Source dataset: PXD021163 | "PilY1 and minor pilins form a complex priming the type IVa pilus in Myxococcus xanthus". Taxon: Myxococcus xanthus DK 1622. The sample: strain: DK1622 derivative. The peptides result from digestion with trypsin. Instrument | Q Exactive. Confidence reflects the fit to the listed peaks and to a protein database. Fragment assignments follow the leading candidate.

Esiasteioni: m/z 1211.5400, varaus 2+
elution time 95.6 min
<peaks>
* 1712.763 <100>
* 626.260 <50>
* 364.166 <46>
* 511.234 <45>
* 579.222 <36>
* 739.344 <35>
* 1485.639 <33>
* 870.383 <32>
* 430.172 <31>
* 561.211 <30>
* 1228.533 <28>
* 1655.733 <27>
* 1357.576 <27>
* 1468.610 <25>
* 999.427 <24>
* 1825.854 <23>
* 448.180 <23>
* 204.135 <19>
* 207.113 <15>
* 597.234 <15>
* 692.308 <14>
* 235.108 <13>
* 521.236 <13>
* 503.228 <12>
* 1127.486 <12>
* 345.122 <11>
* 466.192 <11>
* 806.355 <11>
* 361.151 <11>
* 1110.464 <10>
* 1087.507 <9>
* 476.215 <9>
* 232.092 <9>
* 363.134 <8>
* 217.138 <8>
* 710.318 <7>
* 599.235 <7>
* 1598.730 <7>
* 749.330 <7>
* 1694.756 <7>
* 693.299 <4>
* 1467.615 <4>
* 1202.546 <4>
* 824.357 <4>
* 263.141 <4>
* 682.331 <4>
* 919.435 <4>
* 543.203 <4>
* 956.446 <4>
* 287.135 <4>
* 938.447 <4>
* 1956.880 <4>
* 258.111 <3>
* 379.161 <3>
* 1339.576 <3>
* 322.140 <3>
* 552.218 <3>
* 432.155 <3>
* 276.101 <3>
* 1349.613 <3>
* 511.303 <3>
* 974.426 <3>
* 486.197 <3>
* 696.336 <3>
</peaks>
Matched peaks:
ion	m/z
y2	204.135
y3	364.166
y4	511.234
y5	626.260
y6	739.344
y7	870.383
y8	999.427
y9	1127.486
y10	1228.533
y11	1357.576
y12	1485.639
y13	1598.730
y14	1655.733
y15	1712.763
y16	1825.854
y17	1956.880
b2	235.108
b3	322.140
b4	379.161
b5	466.192
b6	597.234
b7	710.318
b9	824.357
y9-NH3	1110.464
y11-H2O	1339.576
y12-H2O	1467.615
y12-NH3	1468.610
y15-H2O	1694.756
b4-H2O	361.151
b5-H2O	448.180
b6-H2O	579.222
b7-H2O	692.308
b8-H2O	749.330
b9-H2O	806.355
b10-H2O	919.435
a2	207.113
int SGS	232.092
int QE	258.111
int GSM	276.101
int SGSM	363.134
Sequence: SFSGSMIGGIQETQEMLDFC[+57.0215]GK
Chance of being right: 0.50
Competing matches: SFSGSMIGGIQETQEMIDFC[+57.0215]GK (0.50)
Precursor neutral mass: 2421.065 Da